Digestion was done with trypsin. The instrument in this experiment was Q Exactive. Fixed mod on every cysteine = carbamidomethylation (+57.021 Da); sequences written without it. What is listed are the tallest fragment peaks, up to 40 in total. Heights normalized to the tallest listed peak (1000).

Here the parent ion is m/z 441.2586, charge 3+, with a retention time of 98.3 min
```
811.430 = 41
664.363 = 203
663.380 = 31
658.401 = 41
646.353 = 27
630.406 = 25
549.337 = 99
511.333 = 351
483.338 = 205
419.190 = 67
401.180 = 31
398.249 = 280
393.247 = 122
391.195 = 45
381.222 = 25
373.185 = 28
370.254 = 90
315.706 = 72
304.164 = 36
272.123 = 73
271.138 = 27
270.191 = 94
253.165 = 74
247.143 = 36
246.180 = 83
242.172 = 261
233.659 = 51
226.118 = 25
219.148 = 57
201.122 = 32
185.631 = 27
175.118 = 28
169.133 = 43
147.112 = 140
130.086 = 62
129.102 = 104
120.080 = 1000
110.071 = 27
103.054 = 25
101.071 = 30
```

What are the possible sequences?
LRQIFN(+0.98)GVFVK (confidence 99%)

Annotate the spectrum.
imm. Q	101.07
imm. F	120.08
y1-18	129.10
y1-17	130.09
y1	147.11
int(VF-28)	219.15
y2	246.18
int(VF)	247.14
b2-17	253.17
b2	270.19
int(N(+0.98)GV)	272.12
int(GVF)	304.16
a3	370.25
b3-17	381.22
y3	393.25
b3	398.25
int(FN(+0.98)GV)	419.19
a4	483.34
b4	511.33
y5	549.34
a5	630.41
b5	658.40
y6	664.36
y7	811.43